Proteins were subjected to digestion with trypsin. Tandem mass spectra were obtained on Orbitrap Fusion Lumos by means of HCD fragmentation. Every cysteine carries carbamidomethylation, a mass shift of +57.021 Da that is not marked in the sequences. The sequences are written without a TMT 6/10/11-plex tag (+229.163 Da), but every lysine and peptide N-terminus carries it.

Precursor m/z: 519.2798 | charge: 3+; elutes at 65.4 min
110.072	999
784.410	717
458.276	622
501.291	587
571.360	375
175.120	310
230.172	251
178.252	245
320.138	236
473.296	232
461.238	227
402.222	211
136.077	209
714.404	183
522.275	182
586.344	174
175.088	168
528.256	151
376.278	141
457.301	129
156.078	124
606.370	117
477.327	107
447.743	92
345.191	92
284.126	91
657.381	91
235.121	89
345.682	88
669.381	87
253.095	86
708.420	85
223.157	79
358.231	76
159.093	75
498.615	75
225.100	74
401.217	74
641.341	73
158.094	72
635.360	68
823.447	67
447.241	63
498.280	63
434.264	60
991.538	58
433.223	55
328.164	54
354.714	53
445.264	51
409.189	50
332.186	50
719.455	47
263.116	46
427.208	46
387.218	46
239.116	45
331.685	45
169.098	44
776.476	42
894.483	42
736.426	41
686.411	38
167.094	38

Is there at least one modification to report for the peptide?
Yes, it bears deamidation on N1 and oxidation on M11.

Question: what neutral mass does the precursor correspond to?
Take the m/z, subtract 1.00728, multiply what remains by 3, and you get 1554.818 Da.

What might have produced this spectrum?
N(deam)GVPADHIISM(ox)R
Probability: 98%

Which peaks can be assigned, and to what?
175.12: y1, 409.19: y3, 522.28: y4, 635.36: y5, 402.22: b2, 501.29: b3, 669.38: b5, 784.41: b6, 461.24: b7 2+, 158.09: y1-NH3, 345.19: y3-CH4SO, 458.28: y4-CH4SO, 571.36: y5-CH4SO, 708.42: y6-CH4SO, 823.45: y7-CH4SO, 894.48: y8-CH4SO, 991.54: y9-CH4SO, 473.30: a3, 169.10: internal-PA, 225.10: internal-DH-CO, 253.10: internal-DH, 284.13: internal-PAD, 110.07: imm H, 230.17: whole tag

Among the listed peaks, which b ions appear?
b2, b3, b5, b6 and b7.